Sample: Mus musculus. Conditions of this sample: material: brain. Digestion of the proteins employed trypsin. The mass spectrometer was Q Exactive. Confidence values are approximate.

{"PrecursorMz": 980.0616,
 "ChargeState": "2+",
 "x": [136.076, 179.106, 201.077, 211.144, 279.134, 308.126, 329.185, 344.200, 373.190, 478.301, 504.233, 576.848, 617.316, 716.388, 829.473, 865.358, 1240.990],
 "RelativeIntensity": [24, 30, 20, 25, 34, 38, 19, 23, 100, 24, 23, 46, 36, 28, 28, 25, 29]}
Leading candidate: MLQMLVLPLIISSLVTGM
P(correct): 0.90
Modifications: none
Elemental formula: C89H159N19O23S3
Mass error: +3.5 ppm
Share of listed intensity explained: 55%
Cleavages seen: 6 of 17
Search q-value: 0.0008
From protein: Excitatory amino acid transporter 1 (Slc1a3, P56564)
Position in protein: 91-108
Residues whose order the peaks leave open: M1-Q3, P8-V15, T16-M18
Fragment assignments:
int. LP 211.144
y3 308.126
int. MLV 344.200
b3 373.190
b4 504.233
b5 617.316
b6 716.388
b7 829.473